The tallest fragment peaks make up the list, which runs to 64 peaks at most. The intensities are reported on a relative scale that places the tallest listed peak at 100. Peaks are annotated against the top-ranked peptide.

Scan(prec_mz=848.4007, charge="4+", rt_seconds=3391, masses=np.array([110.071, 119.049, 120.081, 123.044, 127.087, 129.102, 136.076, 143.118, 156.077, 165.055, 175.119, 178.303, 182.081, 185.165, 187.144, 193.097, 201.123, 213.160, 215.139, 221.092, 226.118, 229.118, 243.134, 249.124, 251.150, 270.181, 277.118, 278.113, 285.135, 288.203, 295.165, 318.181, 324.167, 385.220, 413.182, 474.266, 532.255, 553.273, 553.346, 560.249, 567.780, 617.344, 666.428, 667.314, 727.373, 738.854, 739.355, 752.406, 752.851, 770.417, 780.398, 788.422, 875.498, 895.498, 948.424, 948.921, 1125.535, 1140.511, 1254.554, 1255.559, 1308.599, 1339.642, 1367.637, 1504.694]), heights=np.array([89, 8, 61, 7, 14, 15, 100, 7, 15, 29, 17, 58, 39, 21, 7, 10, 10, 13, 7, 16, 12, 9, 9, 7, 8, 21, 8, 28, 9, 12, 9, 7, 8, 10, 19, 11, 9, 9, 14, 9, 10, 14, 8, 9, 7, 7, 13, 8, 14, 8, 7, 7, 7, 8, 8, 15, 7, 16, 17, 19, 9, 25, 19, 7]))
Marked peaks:
  182.08 y1 +Y
  295.17 y2 +L
  221.09 b2 +YG
  278.11 b3 +G
  1140.51 b10
  1254.55 b11 +N
  1367.64 b12 +I
  1504.69 b13 +H
  752.85 b13++
  948.42 b16++ +FED
  875.50 y7-CH4SO
  193.10 a2
  1339.64 a12
  201.12 internal DI-CO
  229.12 internal DI
  249.12 internal FE-CO
  251.15 internal IH
  277.12 internal FE
  285.14 internal HF
  385.22 internal DIR
  532.26 internal IRDM(+15.99)
  553.27 internal PSRPD
  667.31 internal PSRPDN
  110.07 imm. H
  120.08 imm. F
  136.08 imm. Y
  948.92 b16++ isotope
  1255.56 b11 isotope
Putative IDs:
1. YGGYFPSRPDNIHFEDVDGVADIRDM(+15.99)LLY (highly likely)
Mass error: +2.2 ppm | Explained intensity: 56% | Precursor neutral mass: 3389.574 Da | Specificity: one end was not made by the enzyme

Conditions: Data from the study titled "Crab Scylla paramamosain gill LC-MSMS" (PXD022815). In terms of species, the sample is from Scylla paramamosain. The protein sample was treated with trypsin for digestion. The peptide ions were fragmented by HCD; the mass spectrometer was Orbitrap Fusion Lumos.